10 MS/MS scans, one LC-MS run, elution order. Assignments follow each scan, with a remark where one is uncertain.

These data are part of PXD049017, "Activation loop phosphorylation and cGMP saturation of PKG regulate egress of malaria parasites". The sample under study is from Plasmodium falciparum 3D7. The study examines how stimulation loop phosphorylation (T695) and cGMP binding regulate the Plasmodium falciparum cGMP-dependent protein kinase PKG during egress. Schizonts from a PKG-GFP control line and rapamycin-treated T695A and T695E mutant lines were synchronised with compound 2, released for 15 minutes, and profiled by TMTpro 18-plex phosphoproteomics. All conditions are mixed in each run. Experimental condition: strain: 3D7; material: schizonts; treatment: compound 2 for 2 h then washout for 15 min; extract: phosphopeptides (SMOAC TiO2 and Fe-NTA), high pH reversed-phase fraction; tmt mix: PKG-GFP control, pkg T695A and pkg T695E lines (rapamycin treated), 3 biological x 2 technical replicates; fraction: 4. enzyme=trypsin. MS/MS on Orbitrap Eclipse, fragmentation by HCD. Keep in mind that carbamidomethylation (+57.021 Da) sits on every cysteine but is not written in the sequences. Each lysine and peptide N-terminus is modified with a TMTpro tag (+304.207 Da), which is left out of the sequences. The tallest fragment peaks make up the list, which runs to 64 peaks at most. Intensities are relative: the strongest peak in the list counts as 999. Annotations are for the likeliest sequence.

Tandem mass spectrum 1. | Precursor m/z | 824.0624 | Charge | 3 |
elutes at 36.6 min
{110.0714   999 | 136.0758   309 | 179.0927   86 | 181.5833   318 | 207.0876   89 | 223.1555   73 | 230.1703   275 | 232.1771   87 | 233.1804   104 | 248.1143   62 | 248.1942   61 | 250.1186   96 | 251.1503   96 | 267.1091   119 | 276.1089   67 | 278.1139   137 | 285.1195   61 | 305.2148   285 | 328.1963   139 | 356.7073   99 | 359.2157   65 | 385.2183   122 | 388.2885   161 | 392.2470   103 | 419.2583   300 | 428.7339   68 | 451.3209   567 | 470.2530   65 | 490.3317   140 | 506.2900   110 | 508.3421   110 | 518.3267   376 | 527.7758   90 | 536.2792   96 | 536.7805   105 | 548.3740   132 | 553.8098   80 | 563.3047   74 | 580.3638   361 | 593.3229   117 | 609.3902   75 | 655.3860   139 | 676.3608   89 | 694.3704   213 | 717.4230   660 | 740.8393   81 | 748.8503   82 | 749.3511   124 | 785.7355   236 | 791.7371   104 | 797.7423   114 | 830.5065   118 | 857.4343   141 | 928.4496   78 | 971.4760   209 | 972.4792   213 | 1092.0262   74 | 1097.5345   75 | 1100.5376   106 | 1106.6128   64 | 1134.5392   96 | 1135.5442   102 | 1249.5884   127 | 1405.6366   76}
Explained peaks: 451.3209 y1; 580.3638 y2; 717.4230 y3; 359.2157 y3^2; 830.5065 y4; 392.2470 b1; 506.2900 b2; 593.3229 b3; 694.3704 b4; 857.4343 b5; 971.4760 b6; 1134.5392 b7; 676.3608 b4-18; 223.1555 internal HI-28; 250.1186 internal YN-28; 251.1503 internal HI; 267.1091 internal HE; 278.1139 internal YN; 110.0714 imm. H; 136.0758 imm. Y; 305.2148 intact tag; 972.4792 b6 M+1; 1135.5442 b7 M+1
Assignment: SNSTYNYNS[Phospho]SHIHEK at M+1
Probability correct: 0.50
Next best: SNSTYNYNSS[Phospho]HIHEK at M+1 0.45
Organism: Plasmodium falciparum
Observed mass: 2469.165 Da (M+1 peak)

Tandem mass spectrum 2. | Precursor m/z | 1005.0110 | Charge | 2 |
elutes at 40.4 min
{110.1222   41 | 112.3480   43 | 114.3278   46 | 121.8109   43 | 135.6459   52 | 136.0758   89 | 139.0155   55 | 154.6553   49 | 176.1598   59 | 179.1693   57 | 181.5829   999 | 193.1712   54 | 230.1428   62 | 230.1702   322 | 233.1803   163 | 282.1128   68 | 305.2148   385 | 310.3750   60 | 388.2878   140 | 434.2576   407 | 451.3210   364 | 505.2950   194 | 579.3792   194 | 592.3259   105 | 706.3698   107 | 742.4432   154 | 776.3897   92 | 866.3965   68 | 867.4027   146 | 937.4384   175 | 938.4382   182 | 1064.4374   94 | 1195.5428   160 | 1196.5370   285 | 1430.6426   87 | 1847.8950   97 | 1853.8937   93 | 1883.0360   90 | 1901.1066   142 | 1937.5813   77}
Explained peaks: 451.3210 y1; 579.3792 y2; 742.4432 y3; 434.2576 b1; 505.2950 b2; 592.3259 b3; 706.3698 b4; 866.3965 b5; 937.4384 b6; 136.0758 imm. Y; 305.2148 intact tag; 867.4027 b5 M+1; 938.4382 b6 M+1
Assignment: EASNCAQEAYQK at M+2
Probability correct: 0.98
Mods: only the fixed ones
Organism: Plasmodium falciparum
Observed mass: 2008.007 Da (M+2 peak)

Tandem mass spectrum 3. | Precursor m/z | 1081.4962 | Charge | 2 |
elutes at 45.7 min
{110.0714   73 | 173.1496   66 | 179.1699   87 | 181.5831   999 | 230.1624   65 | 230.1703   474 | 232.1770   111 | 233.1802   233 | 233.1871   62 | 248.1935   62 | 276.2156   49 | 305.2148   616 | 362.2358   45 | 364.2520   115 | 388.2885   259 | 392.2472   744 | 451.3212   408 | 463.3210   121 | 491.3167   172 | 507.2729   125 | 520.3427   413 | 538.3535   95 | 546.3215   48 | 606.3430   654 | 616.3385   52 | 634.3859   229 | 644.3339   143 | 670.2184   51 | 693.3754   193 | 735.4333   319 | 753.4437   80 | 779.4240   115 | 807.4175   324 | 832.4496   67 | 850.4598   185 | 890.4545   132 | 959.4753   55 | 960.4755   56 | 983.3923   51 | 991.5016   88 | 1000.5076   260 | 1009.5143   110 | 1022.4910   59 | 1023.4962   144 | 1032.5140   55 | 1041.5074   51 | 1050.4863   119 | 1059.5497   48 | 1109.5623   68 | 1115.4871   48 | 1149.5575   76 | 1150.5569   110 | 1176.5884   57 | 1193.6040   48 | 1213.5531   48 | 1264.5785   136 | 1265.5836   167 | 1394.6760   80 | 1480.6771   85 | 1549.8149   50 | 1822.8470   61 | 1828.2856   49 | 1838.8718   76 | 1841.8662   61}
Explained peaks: 451.3212 y1; 392.2472 b1; 491.3167 b2; 606.3430 b3; 693.3754 b4; 807.4175 b5; 1213.5531 b8; 520.3427 y2-98; 634.3859 y3-98; 735.4333 y4-98; 850.4598 y5-98; 1109.5623 y7-98; 890.4545 b6-64; 1050.4863 b7-64; 1149.5575 b8-64; 1264.5785 b9-64; 364.2520 a1; 463.3210 a2; 779.4240 a5; 305.2148 intact tag; 1150.5569 b8-64 M+1; 1265.5836 b9-64 M+1
Assignment: SVDSNM[Oxidation]CVDTNS[Phospho]K at M+1
Probability correct: 0.90
Next best: SVDSNM[Oxidation]CVDT[Phospho]NSK at M+1 0.05
Mods: oxidation on M6 and phosphorylation on S12
Organism: Plasmodium falciparum
Observed mass: 2160.978 Da (M+1 peak)

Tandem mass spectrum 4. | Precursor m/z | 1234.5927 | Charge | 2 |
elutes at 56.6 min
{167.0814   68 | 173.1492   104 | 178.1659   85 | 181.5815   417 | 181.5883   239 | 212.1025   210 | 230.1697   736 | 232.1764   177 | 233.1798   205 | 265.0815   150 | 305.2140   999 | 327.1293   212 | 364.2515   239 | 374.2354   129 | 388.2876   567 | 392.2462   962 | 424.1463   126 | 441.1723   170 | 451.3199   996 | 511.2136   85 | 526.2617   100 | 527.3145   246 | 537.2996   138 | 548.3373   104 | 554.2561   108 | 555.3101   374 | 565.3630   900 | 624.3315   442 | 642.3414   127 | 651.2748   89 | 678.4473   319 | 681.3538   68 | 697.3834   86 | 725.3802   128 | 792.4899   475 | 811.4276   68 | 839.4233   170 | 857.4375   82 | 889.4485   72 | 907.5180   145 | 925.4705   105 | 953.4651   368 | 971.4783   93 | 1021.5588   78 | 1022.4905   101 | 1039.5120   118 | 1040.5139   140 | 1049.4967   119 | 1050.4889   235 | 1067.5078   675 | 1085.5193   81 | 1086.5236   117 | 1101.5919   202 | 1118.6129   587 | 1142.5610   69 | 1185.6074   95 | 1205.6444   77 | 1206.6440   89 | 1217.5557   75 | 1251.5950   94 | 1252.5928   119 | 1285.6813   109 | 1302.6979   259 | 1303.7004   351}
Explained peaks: 451.3199 y1; 565.3630 y2; 678.4473 y3; 792.4899 y4; 907.5180 y5; 1021.5588 y6; 1118.6129 y7; 1205.6444 y8; 1302.6979 y9; 392.2462 b1; 555.3101 b2; 642.3414 b3; 548.3373 y2-17; 1101.5919 y7-17; 1285.6813 y9-17; 537.2996 b2-18; 624.3315 b3-18; 725.3802 b4-98; 839.4233 b5-98; 953.4651 b6-98; 1067.5078 b7-98; 1251.5950 b9-98; 364.2515 a1; 527.3145 a2; 212.1025 internal NP; 327.1293 internal PND; 441.1723 internal PNDN; 511.2136 internal PSPND; 554.2561 internal PNDNL; 305.2140 intact tag; 1206.6440 y8 M+1; 1252.5928 b9-98 M+1; 1303.7004 y9 M+1
Assignment: SYST[Phospho]NNNPSPNDNLNK at M+1
Probability correct: 0.85
Next best: SYS[Phospho]TNNNPSPNDNLNK at M+1 0.10
Mods: phosphorylation on T4
Organism: Plasmodium falciparum
Observed mass: 2467.171 Da (M+1 peak)

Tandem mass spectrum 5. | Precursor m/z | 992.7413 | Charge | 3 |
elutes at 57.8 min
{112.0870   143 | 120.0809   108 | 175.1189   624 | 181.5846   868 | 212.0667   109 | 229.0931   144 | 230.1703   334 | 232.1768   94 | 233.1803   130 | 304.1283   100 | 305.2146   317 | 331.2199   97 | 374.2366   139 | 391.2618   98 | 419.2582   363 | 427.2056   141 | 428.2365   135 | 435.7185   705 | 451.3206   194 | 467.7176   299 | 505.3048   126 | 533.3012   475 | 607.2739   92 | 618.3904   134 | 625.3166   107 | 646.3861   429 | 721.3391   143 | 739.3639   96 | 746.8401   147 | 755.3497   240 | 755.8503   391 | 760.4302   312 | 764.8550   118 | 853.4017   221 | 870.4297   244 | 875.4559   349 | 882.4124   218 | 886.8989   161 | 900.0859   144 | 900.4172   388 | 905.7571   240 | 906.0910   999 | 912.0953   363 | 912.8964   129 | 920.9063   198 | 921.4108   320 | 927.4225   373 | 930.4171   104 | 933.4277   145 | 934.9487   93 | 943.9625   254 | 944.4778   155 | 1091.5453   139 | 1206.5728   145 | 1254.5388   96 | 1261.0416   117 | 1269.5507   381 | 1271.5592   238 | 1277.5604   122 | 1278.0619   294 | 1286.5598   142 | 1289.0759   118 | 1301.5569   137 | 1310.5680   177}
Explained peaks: 175.1189 y1; 331.2199 y2; 467.7176 y7^2; 419.2582 b1; 533.3012 b2; 646.3861 b3; 760.4302 b4; 875.4559 b5; 428.2365 y3-17; 870.4297 y7-64; 435.7185 y7-64^2; 944.4778 b6-98; 1091.5453 b7-98; 1206.5728 b8-98; 391.2618 a1; 505.3048 a2; 618.3904 a3; 112.0870 imm. R-17; 120.0809 imm. F; 305.2146 intact tag
Assignment: NNLNDS[Phospho]FDS[Phospho]LNNNDNNNM[Oxidation]NRR at M+1
Probability correct: 0.95
Mods: phosphorylation on S6, phosphorylation on S9 and oxidation on M18
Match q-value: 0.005
Organism: Plasmodium falciparum
Observed mass: 2975.202 Da (M+1 peak)

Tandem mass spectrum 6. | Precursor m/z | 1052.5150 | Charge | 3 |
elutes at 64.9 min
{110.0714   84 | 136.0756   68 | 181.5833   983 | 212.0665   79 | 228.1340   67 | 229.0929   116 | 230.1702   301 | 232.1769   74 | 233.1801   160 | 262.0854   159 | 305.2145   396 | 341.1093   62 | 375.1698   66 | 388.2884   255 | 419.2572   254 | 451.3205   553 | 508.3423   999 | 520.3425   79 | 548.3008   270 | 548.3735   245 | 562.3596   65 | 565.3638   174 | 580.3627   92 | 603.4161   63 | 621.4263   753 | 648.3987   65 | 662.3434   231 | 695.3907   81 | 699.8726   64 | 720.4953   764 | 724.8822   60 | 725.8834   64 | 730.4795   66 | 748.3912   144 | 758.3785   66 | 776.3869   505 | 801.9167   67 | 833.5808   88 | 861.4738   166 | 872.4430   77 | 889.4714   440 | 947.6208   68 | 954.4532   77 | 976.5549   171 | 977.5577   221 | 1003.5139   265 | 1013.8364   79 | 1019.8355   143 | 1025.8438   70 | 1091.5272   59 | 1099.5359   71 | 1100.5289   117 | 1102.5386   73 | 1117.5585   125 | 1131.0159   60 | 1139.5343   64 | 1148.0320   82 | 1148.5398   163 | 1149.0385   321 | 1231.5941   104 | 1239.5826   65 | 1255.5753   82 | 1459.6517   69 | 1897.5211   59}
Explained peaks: 451.3205 y1; 508.3423 y2; 621.4263 y3; 720.4953 y4; 833.5808 y5; 947.6208 y6; 419.2572 b1; 548.3008 b2; 662.3434 b3; 776.3869 b4; 889.4714 b5; 1003.5139 b6; 1117.5585 b7; 1231.5941 b8; 603.4161 y3-18; 758.3785 b4-18; 872.4430 b5-17; 1100.5289 b7-17; 748.3912 a4; 861.4738 a5; 228.1340 internal NI; 229.0929 internal NN; 262.0854 internal NM[Oxidation]; 375.1698 internal M[Oxidation]NI; 305.2145 intact tag
Assignment: NENNINNNEDNQNDNM[Oxidation]NIVLGK at M+1
Probability correct: 0.85
Next best: NENNINNNEDN[Deamidated]QNDNM[Oxidation]NIVLGK 0.05
Mods: oxidation on M16
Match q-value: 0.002
Organism: Plasmodium falciparum
Observed mass: 3154.523 Da (M+1 peak)

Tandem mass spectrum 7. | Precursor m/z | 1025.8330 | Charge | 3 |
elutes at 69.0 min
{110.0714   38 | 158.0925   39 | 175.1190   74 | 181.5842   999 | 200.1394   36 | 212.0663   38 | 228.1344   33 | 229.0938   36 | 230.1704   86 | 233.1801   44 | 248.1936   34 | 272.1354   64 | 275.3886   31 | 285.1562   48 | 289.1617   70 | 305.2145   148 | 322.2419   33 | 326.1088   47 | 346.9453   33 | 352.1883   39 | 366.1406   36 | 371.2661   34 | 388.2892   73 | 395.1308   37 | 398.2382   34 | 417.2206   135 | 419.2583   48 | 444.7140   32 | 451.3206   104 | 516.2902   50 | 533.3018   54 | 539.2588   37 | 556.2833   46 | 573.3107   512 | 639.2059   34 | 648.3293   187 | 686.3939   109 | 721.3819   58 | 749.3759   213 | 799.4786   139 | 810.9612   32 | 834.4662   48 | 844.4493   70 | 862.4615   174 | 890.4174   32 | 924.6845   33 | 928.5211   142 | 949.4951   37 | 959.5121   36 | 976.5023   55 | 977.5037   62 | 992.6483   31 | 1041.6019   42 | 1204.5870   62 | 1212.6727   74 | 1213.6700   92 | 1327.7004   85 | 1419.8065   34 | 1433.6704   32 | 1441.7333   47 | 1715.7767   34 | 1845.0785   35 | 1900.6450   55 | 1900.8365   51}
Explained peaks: 175.1190 y1; 289.1617 y2; 417.2206 y3; 516.2902 y4; 573.3107 y5; 686.3939 y6; 799.4786 y7; 928.5211 y8; 1041.6019 y9; 1212.6727 y11; 1327.7004 y12; 1441.7333 y13; 721.3819 y13^2; 419.2583 b1; 533.3018 b2; 648.3293 b3; 749.3759 b4; 862.4615 b5; 976.5023 b6; 1204.5870 b8; 158.0925 y1-17; 272.1354 y2-17; 556.2833 y5-17; 844.4493 b5-18; 834.4662 a5; 200.1394 internal IN-28; 228.1344 internal IN; 229.0938 internal NN; 285.1562 internal GNI; 398.2382 internal IGVQ; 305.2145 intact tag; 977.5037 b6 M+1; 1213.6700 y11 M+1
Assignment: NNDTINNNNNSNNN[Deamidated]GNIELIGVQNR at M+1
Probability correct: 0.85
Mods: deamidation on N14
Organism: Plasmodium falciparum
Observed mass: 3074.477 Da (M+1 peak)

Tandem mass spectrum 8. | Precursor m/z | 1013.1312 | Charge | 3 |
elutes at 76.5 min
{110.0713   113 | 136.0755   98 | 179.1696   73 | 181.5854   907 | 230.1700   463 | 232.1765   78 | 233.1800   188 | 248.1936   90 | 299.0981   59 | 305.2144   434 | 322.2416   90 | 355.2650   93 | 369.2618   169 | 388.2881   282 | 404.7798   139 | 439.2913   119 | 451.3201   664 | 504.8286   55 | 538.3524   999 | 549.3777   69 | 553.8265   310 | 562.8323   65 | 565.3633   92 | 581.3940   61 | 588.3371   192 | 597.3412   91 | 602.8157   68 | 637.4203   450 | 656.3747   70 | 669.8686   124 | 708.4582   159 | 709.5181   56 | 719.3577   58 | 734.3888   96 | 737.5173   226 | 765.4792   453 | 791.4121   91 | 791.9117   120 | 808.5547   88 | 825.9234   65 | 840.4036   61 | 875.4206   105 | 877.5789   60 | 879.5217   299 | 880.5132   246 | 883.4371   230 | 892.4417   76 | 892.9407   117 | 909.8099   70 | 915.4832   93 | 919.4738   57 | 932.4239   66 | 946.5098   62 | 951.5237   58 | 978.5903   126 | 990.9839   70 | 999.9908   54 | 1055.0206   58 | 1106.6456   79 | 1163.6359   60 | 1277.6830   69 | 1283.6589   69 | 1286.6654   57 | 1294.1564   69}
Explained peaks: 451.3201 y1; 538.3524 y2; 637.4203 y3; 708.4582 y4; 765.4792 y5; 879.5217 y6; 978.5903 y7; 737.5173 b1; 369.2618 b1^2; 808.5547 b2; 404.7798 b2^2; 602.8157 b5^2; 877.5789 b3-98; 439.2913 b3-98^2; 1106.6456 b5-98; 553.8265 b5-98^2; 597.3412 b6-98^2; 840.4036 b9-98^2; 709.5181 a1; 136.0755 imm. Y; 305.2144 intact tag
Assignment: KAS[Phospho]NDSY[Phospho]ENS[Phospho]DVNGAVSK
Probability correct: 0.85
Next best: KAS[Phospho]NDS[Phospho]YENS[Phospho]DVNGAVSK 0.10
Mods: phosphorylation on S3, phosphorylation on Y7 and phosphorylation on S10
Organism: Plasmodium falciparum
Observed mass: 3036.372 Da

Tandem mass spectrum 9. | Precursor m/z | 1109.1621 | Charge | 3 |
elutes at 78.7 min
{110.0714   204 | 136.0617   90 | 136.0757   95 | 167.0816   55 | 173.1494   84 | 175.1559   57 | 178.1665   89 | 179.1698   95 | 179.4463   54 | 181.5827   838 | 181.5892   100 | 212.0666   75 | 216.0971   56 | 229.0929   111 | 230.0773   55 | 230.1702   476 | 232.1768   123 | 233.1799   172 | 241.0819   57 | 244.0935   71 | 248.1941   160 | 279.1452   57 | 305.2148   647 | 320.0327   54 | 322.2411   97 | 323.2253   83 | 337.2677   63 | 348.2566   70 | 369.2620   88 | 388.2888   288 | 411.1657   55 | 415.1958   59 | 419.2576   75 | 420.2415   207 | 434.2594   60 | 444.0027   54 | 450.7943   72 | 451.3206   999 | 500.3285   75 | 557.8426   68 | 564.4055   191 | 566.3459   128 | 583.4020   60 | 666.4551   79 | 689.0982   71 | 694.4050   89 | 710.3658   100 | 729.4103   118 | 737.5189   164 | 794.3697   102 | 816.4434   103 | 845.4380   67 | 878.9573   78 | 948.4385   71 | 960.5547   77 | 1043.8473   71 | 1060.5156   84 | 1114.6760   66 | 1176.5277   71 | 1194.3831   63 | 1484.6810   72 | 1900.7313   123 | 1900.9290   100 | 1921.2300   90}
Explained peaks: 451.3206 y1; 566.3459 y2; 729.4103 y3; 816.4434 y4; 1060.5156 y6; 737.5189 b1; 369.2620 b1^2; 450.7943 b2^2; 500.3285 b3^2; 1114.6760 b4; 557.8426 b4^2; 878.9573 b10-98^2; 136.0757 imm. Y; 305.2148 intact tag
Assignment: KYVDNTNEDS[Phospho]NT[Phospho]DDESYDK at M+1
Probability correct: 0.70
Next best: KYVDNT[Phospho]NEDSNT[Phospho]DDESYDK at M+1 0.15; KYVDNT[Phospho]NEDS[Phospho]NTDDESYDK at M+1 0.10
Organism: Plasmodium falciparum
Observed mass: 3324.464 Da (M+1 peak)

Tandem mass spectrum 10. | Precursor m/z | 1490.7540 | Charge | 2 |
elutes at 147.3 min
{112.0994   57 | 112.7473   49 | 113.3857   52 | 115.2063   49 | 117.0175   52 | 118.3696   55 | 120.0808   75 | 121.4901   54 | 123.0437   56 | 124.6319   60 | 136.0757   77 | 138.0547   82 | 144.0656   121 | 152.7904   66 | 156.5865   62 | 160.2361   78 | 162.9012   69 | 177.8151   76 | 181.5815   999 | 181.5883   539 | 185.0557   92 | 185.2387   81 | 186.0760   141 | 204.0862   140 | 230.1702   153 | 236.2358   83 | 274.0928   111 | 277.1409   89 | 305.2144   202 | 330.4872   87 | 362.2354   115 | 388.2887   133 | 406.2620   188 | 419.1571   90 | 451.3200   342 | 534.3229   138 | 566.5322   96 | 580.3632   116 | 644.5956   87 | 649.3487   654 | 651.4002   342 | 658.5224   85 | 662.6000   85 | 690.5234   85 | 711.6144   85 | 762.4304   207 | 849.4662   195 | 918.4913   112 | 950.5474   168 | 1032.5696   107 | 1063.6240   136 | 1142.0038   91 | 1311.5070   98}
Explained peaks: 451.3200 y1; 580.3632 y2; 651.4002 y3; 950.5474 y6; 1063.6240 y7; 406.2620 b1; 534.3229 b2; 649.3487 b3; 762.4304 b4; 849.4662 b5; 918.4913 b6-98; 305.2144 intact tag
Assignment: TQDISS[Phospho]ISDEDIDIILADAEK at M+1
Probability correct: 0.70
Next best: TQDISSIS[Phospho]DEDIDIILADAEK at M+1 0.25
Organism: Plasmodium falciparum
Observed mass: 2979.493 Da (M+1 peak)